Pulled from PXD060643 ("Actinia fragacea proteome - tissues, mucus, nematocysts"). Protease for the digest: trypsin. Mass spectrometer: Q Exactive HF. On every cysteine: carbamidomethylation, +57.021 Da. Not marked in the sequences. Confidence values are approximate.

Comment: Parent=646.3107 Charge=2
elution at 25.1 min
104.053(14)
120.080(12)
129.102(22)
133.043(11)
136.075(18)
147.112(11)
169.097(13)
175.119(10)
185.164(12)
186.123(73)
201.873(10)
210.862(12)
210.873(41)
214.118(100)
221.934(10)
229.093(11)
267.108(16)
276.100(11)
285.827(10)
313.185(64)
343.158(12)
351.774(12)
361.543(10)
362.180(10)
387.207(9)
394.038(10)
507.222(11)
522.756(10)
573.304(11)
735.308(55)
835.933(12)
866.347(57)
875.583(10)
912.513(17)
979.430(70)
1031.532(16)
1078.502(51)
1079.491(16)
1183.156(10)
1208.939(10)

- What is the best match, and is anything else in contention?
  1) NVVIMGGNCEAK (firm)

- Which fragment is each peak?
  - 214.118: b2
- 186.123: a2
- 979.430: y9
- 313.185: b3
- 866.347: y8
- 735.308: y7
- 1078.502: y10
- 129.102: y1-H2O
- 104.053: imm. M
- 133.043: imm. C(cam)
- 507.222: y4
- 147.112: y1
- 229.093: internal-GGN

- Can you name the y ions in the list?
  y1, y4, y7, y8, y9 and y10.

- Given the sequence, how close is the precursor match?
  Theory gives m/z 646.3103; the error is then +0.6 ppm.

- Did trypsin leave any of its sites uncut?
  No missed sites.